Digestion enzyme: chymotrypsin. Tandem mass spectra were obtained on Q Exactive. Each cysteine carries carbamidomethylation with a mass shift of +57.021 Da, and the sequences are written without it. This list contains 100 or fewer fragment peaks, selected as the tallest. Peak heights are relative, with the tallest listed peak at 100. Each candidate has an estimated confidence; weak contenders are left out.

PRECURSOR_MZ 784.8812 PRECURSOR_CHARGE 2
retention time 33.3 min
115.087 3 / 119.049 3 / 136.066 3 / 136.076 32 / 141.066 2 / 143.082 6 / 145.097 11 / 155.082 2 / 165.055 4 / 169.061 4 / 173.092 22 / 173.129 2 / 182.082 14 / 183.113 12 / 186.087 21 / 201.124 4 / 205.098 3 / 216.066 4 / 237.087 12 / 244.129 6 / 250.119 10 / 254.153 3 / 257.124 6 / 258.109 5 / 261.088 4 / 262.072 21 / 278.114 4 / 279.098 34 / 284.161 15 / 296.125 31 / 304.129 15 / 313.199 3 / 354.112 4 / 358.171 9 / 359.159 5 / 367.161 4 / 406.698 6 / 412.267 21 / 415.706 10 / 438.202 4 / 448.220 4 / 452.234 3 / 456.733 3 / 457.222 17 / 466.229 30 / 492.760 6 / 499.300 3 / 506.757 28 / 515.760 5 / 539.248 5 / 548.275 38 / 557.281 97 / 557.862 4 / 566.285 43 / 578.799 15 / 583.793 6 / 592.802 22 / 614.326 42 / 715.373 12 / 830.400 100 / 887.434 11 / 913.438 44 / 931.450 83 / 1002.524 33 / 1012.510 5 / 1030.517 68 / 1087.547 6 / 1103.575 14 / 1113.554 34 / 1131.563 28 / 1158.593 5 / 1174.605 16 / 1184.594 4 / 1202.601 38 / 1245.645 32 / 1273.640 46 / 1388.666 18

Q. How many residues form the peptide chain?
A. It has 15 residues.

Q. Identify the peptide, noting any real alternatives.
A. RGVVSDTDTVTAANY (secure)

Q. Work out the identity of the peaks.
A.
115.09	internal AA-CO
136.08	Imm-Y
143.08	internal AA
145.10	internal TA-CO
155.08	internal TA-H2O
173.09	internal TA
173.13	internal TV-CO
182.08	y1
183.11	internal TV-H2O
186.09	internal AN
201.12	internal TV
244.13	internal TAA
257.12	internal AAN
278.11	y2-H2O
279.10	y2-NH3
296.13	y2
313.20	b3
358.17	internal TAAN
367.16	y3
406.70	b8-H2O++
412.27	b4
415.71	b8++
438.20	y4
457.22	b9-H2O++
466.23	b9++
499.30	b5
506.76	b10-H2O++
515.76	b10++
539.25	y5
557.28	b11-H2O++
566.29	b11++
592.80	b12-H2O++
614.33	b6
715.37	b7
830.40	b8
913.44	b9-H2O
931.45	b9
1002.52	a10
1012.51	b10-H2O
1030.52	b10
1103.58	a11
1113.55	b11-H2O
1131.56	b11
1174.61	a12
1184.59	b12-H2O
1202.60	b12
1245.65	a13
1273.64	b13

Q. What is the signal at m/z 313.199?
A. You are looking at b3 at m/z 313.199, which corresponds to the first 3 residues (RGV), charge 1+.

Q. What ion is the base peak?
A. mz=830.400; ion=b8; description=the first 8 residues (RGVVSDTD), charge 1+